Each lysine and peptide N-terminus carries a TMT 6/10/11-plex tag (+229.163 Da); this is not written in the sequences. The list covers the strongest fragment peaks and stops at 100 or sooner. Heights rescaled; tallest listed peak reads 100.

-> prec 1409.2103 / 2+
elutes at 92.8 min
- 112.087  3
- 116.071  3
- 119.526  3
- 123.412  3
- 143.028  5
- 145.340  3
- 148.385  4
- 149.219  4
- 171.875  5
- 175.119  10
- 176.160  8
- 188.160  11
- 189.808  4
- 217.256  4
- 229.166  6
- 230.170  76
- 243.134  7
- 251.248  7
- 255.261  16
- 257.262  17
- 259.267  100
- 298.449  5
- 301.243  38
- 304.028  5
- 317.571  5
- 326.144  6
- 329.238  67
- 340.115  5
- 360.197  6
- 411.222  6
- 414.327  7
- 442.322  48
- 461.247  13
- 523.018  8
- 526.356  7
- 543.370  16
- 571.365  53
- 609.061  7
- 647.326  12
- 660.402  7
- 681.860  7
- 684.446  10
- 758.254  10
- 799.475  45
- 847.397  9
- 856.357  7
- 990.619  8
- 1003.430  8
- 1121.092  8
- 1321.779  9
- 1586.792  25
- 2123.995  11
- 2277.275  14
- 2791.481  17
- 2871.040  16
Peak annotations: 230.170 [tag ion] | 329.238 [b1] | 571.365 [b3] | 442.322 [b2] | 799.475 [b5] | 301.243 [a1] | 1586.792 [y15] | 543.370 [a3] | 461.247 [y4] | 647.326 [y5] | 684.446 [b4] | 175.119 [y1] | 847.397 [y7] | 243.134 [LE internal] | 414.327 [a2] | 360.197 [y3] | 112.087 [immonium R-NH3]
Sequence: VLELDTESDGGEIQAALAEWTGQR
Confidence in the match: 90%
PTMs: only the fixed ones
Calculated mass: 2816.4031 Da
Backbone bonds with an ion: 11 of 23
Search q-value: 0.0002
Protein: Glutaredoxin (KIW84_053388, A0A9D5AG68)
Protein positions: 60-83
Organism: Pisum sativum

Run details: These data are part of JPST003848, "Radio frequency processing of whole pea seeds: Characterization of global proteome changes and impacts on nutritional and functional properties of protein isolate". The origin of the sample is Lathyrus oleraceus subsp. oleraceus. Yellow pea seeds were treated with radio frequency processing and the protein isolate was analysed by TMT-labelled global proteomics. Runs are fractions of two TMT plexes; the mixed conditions are labelled within each run. The sample: material: seed protein isolate. The digest was prepared with trypsin. Instrument: Q Exactive.